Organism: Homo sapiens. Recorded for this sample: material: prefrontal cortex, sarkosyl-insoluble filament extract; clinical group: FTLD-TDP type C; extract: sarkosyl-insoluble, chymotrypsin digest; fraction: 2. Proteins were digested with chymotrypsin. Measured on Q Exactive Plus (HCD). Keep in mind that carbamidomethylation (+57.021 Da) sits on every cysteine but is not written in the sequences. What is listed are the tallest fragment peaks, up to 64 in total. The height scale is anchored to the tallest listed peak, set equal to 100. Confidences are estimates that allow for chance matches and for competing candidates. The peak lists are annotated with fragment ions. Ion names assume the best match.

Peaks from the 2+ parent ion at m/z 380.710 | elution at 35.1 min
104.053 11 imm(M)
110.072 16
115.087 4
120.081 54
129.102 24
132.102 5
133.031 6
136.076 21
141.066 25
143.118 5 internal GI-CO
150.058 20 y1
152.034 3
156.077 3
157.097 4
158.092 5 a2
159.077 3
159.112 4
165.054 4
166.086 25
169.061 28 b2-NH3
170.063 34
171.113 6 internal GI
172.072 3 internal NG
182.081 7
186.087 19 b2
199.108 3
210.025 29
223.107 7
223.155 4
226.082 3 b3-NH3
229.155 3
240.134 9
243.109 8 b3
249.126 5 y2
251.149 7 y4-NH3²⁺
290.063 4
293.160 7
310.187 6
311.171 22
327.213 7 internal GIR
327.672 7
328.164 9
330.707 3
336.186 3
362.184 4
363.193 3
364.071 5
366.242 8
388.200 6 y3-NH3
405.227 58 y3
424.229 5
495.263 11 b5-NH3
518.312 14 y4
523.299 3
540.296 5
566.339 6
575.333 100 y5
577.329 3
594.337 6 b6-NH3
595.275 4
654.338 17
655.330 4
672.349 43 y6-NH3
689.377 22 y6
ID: ANGIRVM (very strong, 99%)
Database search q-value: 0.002 | Source protein: Pyruvate dehydrogenase phosphatase regulatory subunit, mitochondrial (PDPR, Q8NCN5) | Protein's organism: Homo sapiens | Termini: one end was not made by the enzyme